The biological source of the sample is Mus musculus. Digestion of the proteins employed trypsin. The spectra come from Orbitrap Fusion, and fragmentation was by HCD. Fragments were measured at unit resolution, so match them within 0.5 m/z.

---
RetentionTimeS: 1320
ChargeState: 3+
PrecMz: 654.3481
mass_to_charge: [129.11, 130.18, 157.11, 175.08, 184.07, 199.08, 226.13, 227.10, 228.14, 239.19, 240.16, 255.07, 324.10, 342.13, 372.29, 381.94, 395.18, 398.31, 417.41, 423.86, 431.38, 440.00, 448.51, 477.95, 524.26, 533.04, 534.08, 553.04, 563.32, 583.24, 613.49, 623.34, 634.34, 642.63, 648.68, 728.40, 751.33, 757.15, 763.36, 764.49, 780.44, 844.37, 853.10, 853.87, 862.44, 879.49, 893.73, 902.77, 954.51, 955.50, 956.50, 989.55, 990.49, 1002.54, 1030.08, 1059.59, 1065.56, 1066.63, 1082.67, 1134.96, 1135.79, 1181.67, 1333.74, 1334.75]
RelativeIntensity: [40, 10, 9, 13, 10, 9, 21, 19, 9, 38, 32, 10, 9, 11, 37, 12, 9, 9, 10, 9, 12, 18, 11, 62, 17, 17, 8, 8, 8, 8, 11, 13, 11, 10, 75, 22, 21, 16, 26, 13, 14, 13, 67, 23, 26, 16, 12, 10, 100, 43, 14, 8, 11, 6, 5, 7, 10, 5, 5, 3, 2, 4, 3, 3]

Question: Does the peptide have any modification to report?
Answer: Modifications to report: none.

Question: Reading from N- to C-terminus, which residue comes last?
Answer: K (lysine).

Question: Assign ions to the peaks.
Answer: {"129.11": "y1-H2O or b2 2+", "226.13": "b4 2+", "239.19": "b2-H2O", "372.29": "y3", "477.95": "y9 2+", "533.04": "y10-H2O 2+", "553.04": "b10 2+", "563.32": "b5-NH3", "613.49": "y6", "623.34": "a6", "634.34": "b6-NH3", "648.68": "precursor-H2O 3+", "728.40": "y7", "763.36": "b7-NH3", "764.49": "b7-NH3 isotope", "780.44": "b7", "853.10": "y16 2+", "862.44": "b8-NH3", "879.49": "b8", "954.51": "y9", "955.50": "y9 isotope", "989.55": "b9-H2O", "990.49": "b9-NH3", "1065.56": "y10-NH3", "1066.63": "y10-NH3 isotope", "1082.67": "y10", "1181.67": "y11"}

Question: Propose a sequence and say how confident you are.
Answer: QKPPEAEVQPEDGALPKK
Conf.: 0.99

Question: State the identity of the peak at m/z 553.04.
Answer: Peak at m/z 553.04, assigned b10 2+: the first 10 residues (QKPPEAEVQP), charge 2+.